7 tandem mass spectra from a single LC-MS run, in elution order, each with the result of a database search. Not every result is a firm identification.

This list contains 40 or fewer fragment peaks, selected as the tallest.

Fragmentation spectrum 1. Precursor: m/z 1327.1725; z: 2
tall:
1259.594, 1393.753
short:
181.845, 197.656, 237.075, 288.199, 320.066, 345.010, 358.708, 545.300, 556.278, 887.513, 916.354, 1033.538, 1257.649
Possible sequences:
* EMVTQAQQEITVQQLMAHLDAIR	0.60
Observed mass: 2652.330 Da
Fragment matches: b11 1259.594 | y2 288.199

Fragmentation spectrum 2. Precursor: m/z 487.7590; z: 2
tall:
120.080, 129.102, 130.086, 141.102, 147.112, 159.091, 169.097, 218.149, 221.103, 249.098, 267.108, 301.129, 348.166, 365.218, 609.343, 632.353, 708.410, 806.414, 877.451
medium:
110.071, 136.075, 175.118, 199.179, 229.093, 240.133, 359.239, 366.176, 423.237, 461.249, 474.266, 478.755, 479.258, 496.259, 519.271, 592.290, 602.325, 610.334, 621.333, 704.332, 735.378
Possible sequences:
* EHVLMFAK	0.99
Modified residues: none | Theoretical neutral mass: 973.5055 Da | Matched intensity: 55% | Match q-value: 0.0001 | Observed mass: 973.503 Da | Residues whose order the peaks leave open: none
Fragment matches: b2-H2O 249.098 | y6 708.410 | b2 267.108 | y1-H2O 129.102 | y5 609.343 | y1 147.112 | y3 365.218 | y2 218.149 | b3-H2O 348.166 | y1-NH3 130.086 | Imm-F 120.080 | y4 496.259 | y7²⁺ 423.237 | b4-H2O 461.249 | b3 366.176 | b4 479.258 | Imm-H 110.071 | prec-H2O²⁺ 478.755 | b5-H2O 592.290 | b4²⁺ 240.133

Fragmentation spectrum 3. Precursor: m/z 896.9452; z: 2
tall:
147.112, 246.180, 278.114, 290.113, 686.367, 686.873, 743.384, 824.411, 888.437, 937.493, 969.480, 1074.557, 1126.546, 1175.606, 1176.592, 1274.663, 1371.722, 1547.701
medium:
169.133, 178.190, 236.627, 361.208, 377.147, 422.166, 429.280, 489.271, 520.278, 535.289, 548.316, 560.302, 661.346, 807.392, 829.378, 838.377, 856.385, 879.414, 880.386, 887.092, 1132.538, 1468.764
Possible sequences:
* GSYNPVTHIYTAQDVK	0.99
Modified residues: none | Theoretical neutral mass: 1791.8792 Da | Matched intensity: 81% | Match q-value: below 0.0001 | Observed mass: 1791.876 Da | Residues whose order the peaks leave open: G1-Y3
Fragment matches: y12 1371.722 | y10 1175.606 | y2 246.180 | y7 824.411 | y9 1074.557 | int(YN) 278.114 | b9 969.480 | y8 937.493 | y12²⁺ isotope 686.873 | prec-NH3²⁺ 888.437 | b3-H2O 290.113 | b14 1547.701 | y12²⁺ 686.367 | y1 147.112 | y13²⁺ 743.384 | y11 1274.663 | y6 661.346 | b4 422.166 | y5 560.302 | b10 1132.538 | b8 856.385 | y3 361.208 | b8-H2O 838.377 | y4 489.271 | y13-NH3 1468.764 | y7-NH3 807.392 | int(PVTHI) 548.316

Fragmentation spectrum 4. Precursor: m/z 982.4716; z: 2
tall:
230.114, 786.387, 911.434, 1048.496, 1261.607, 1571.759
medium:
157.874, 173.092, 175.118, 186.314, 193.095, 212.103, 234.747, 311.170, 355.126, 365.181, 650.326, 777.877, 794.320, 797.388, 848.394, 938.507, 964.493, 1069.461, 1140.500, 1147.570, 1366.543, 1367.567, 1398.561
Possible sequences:
* TAGYPNVNVHNFTTSWR	0.99
Modified residues: none | Theoretical neutral mass: 1962.9337 Da | Matched intensity: 68% | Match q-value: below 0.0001 | Observed mass: 1962.929 Da | Residues whose order the peaks leave open: T1-A2, P5-V7, T13-W16
Fragment matches: y13 1571.759 | y13²⁺ 786.387 | y8 1048.496 | y10 1261.607 | b3 230.114 | y7 911.434 | y9 1147.570 | y6 797.388 | y1 175.118 | int(PNV) 311.170 | b2 173.092 | y13-NH3²⁺ 777.877 | b3-H2O 212.103 | y5 650.326

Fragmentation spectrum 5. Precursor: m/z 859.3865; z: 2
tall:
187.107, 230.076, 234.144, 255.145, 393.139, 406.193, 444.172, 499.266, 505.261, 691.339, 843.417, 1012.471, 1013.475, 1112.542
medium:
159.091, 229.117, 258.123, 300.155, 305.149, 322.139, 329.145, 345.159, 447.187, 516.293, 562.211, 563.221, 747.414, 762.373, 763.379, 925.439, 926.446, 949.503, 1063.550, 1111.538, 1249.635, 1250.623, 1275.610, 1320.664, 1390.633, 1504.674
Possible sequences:
* DVNDYVSYAWVGDSK	0.98
Modified residues: none | Theoretical neutral mass: 1716.7631 Da | Matched intensity: 52% | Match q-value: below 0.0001 | Observed mass: 1716.758 Da | Residues whose order the peaks leave open: D1-N3, G12-D13, S14-K15
Fragment matches: a2 187.107 | y4 406.193 | y9 1012.471 | y5 505.261 | y2 234.144 | b4 444.172 | int(ND) 230.076 | y6 691.339 | int(NDY) 393.139 | y10 1111.538 | y7 762.373 | b3 329.145 | Imm-W 159.091 | y8 925.439 | int(SYA) 322.139 | int(AW) 258.123
Apparently also in the isolation window: IDAVAWNTTPYQLAR, charge 2, m/z 859.94; its peaks: b2 229.117 | b3 300.155 | y6 747.414 | y8 949.503 | y9 1063.550 | y10 1249.635 | y11 1320.664

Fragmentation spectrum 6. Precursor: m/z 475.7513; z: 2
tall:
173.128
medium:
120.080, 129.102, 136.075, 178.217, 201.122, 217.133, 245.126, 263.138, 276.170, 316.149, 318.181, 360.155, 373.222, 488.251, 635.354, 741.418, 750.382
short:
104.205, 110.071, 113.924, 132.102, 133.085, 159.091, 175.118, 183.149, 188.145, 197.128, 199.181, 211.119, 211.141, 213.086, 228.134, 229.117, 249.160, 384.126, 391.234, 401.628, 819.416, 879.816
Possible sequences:
* VTDLSM[+15.9949]LR	0.90
Modified residues: oxidation on M6 | Theoretical neutral mass: 949.4903 Da | Matched intensity: 41% | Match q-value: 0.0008 | Observed mass: 949.488 Da | Residues whose order the peaks leave open: V1-T2, L4-L7
Fragment matches: a2 173.128 | b2 201.122 | y5 635.354 | b3 316.149 | y5²⁺ 318.181 | y6 750.382 | y1 175.118 | int(DL) 229.117

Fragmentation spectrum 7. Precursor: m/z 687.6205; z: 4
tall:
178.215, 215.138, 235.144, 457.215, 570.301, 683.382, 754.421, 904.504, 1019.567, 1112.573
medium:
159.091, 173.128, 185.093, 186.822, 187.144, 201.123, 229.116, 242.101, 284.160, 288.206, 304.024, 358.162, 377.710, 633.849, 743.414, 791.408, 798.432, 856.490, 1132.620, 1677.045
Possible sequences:
* RGDQIIAVNGQSLEGVTHEEAVAILK	0.90
Modified residues: none | Theoretical neutral mass: 2746.4614 Da | Matched intensity: 40% | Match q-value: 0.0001 | Observed mass: 2746.453 Da | Residues whose order the peaks leave open: R1-Q4, V8-Q11, S12-E14, G15-A23, I24-K26
Fragment matches: b7 754.421 | b5 570.301 | b6 683.382 | b4 457.215 | b4²⁺ 229.116 | y12²⁺ 633.849 | y15²⁺ 798.432 | b7²⁺ 377.710 | y3²⁺ 187.144

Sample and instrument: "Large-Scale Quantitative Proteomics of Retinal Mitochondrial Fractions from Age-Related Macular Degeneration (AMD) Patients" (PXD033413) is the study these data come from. The sample was taken from Homo sapiens. enzyme=trypsin. The measurements were made on Orbitrap Fusion Lumos.